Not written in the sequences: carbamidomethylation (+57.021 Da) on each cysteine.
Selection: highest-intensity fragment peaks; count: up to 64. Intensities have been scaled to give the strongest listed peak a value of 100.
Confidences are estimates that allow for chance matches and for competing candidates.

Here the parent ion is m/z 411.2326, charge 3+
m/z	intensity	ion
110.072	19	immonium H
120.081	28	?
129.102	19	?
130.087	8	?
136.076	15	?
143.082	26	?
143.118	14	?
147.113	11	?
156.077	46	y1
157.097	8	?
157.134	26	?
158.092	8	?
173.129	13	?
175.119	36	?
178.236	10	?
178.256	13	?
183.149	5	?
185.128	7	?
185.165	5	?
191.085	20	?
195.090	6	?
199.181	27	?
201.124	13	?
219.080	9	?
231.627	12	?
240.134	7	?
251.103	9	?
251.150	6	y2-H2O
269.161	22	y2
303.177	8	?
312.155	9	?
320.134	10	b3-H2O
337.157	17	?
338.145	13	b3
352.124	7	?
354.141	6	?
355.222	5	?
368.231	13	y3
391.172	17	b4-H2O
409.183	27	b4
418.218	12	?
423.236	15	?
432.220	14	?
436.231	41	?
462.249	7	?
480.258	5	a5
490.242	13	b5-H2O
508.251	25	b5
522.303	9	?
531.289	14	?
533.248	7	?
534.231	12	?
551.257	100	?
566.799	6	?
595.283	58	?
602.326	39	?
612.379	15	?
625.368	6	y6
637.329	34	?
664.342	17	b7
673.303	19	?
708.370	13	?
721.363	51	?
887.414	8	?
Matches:
- EAHAVVGSLVLH (0.99)
Mass error: +3.2 ppm; Explained intensity: 21%; Bonds covered: 8 of 11; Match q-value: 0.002; Precursor neutral mass: 1230.676 Da; Order not shown by the fragments: E1-H3, S8-L9

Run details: Source species: Moorella thermoacetica ATCC 39073. Conditions of this sample: strain: ATCC 39073. Protease: trypsin. Run on Orbitrap Fusion Lumos, fragmented with HCD.